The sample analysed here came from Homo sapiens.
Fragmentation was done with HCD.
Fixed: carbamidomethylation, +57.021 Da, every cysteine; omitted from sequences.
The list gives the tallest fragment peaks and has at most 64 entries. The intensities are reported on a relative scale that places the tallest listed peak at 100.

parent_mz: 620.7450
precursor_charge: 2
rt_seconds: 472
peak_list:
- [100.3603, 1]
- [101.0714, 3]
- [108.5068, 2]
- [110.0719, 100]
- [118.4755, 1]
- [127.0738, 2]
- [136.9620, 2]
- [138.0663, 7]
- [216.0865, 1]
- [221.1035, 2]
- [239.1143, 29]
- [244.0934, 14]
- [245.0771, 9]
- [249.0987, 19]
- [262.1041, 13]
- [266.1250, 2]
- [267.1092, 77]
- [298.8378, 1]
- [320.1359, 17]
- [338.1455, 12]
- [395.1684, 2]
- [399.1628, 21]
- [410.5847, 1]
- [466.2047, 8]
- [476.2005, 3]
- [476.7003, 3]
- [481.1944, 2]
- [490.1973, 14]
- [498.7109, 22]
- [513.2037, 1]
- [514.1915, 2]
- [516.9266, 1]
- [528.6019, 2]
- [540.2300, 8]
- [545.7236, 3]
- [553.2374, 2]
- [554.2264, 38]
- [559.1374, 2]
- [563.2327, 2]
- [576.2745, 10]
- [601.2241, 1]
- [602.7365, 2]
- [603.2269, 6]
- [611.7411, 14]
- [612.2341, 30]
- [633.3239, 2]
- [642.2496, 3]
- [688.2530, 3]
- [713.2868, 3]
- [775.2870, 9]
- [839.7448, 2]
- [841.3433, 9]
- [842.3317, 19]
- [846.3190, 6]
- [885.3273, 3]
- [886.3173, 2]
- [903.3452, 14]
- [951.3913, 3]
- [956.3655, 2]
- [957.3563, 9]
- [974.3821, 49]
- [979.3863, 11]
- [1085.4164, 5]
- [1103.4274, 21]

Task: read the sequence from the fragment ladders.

A neutral mass of 1239.475 Da follows from the precursor at m/z 620.7450 with charge 2+.

The y ladder begins at 19.018 (water plus a proton) and is read from the C-terminus:
y2 262.1041: +243.0863 = a gap that could be D + Q, or E + N, or G + W
y3 399.1628: +137.0587 = H
y4 514.1915: +115.0287 = D
y5 601.2241: +87.0326 = S
y6 688.2530: +87.0289 = S
y7 775.2870: +87.0340 = S
y8 846.3190: +71.0320 = A
y9 903.3452: +57.0262 = G
y10 974.3821: +71.0369 = A
y11 1103.4274: +129.0453 = E
What remains between the final y ion and the whole peptide (MH+)? 137.06 = H

In the b series, reading runs from the N-terminus and begins at a proton (1.007):
b2 267.1092: +266.1019 = a gap that could be E + H
b3 338.1455: +71.0363 = A
b4 395.1684: +57.0229 = G
b5 466.2047: +71.0363 = A
b6 553.2374: +87.0327 = S
b? 842.3317: +289.0943 = a gap that this step does not resolve
b? 979.3863: +137.0546 = H
The gap from the last b ion to the whole peptide (MH+, less water) is 243.09, which corresponds to a gap that could be D + Q, or E + N, or G + W

So far the sequence reads HEAGASSSDH[243.0863], with masses in place of the unread parts.

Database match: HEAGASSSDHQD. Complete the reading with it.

Gap 243.0863 -> QD (243.086)
Peptide mass: 1239.475 Da (calculated).

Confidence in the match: 99%
Interpreted peaks: y2 = 262.1041 | y3 = 399.1628 | y4 = 514.1915 | y5 = 601.2241 | y6 = 688.2530 | y7 = 775.2870 | y8 = 846.3190 | y9 = 903.3452 | y10 = 974.3821 | y11 = 1103.4274 | b2 = 267.1092 | b3 = 338.1455 | b4 = 395.1684 | b5 = 466.2047 | b6 = 553.2374 | b9 = 842.3317 | b10 = 979.3863 | b10²⁺ = 490.1973 | b11²⁺ = 554.2264 | y2-H2O = 244.0934 | y2-NH3 = 245.0771 | y9-H2O = 885.3273 | y9-NH3 = 886.3173 | y10-H2O = 956.3655 | y10-NH3 = 957.3563 | y11-H2O = 1085.4164 | b2-H2O = 249.0987 | b3-H2O = 320.1359 | b10-H2O²⁺ = 481.1944 | a2 = 239.1143 | a10 = 951.3913 | p-H2O²⁺ = 611.7411 | p-NH3²⁺ = 612.2341 | internal HQ = 266.1250 | Q immonium = 101.0714 | H immonium = 110.0719